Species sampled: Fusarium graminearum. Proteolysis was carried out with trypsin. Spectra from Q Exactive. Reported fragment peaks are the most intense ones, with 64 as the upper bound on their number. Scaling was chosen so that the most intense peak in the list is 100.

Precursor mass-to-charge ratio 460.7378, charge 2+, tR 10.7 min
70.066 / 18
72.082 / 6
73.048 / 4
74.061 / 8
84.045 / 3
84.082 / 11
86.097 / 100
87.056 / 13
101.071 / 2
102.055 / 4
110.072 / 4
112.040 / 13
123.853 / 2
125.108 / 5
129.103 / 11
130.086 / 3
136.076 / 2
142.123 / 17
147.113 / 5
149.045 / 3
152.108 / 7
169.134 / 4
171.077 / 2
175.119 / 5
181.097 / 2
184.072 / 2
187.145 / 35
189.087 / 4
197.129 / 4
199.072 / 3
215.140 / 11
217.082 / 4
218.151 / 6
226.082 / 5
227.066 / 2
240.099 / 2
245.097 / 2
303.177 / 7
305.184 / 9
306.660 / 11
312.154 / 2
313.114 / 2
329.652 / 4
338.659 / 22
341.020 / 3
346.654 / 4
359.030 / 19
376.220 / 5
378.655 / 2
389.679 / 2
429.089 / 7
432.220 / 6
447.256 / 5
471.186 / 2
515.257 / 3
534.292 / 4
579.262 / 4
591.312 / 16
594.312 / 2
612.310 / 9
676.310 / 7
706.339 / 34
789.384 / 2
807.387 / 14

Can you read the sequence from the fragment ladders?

Precursor neutral mass is 919.461 Da (m/z 460.7378, charge state 2+).

Series: y; read from: C-terminus; start: water plus a proton (19.018):
y1 147.113: +128.095 = K
y2 218.151: +71.038 = A
y3 305.184: +87.033 = S
y4 376.220: +71.036 = A
y5 447.256: +71.036 = A
y6 534.292: +87.036 = S
y7 591.312: +57.020 = G
y8 706.339: +115.027 = D
y9 807.387: +101.048 = T
Mass difference, last y ion to MH+: 113.08 = L/I

The peptide LTDGSAASAK is the match, with a theoretical mass of 919.461 Da. These steps cannot tell L from I.

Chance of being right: 99%
Peak labels: 147.11 y1 +K, 218.15 y2 +A, 305.18 y3 +S, 376.22 y4 +A, 447.26 y5 +A, 534.29 y6 +S, 591.31 y7 +G, 706.34 y8 +D, 807.39 y9 +T, 215.14 b2 +LT, 129.10 y1-H2O, 130.09 y1-NH3, 197.13 b2-H2O, 312.15 b3-H2O, 187.15 a2, 189.09 int TD-CO, 199.07 int TD-H2O, 217.08 int TD, 74.06 T immonium, 84.08 K-NH3 immonium, 86.10 L/I immonium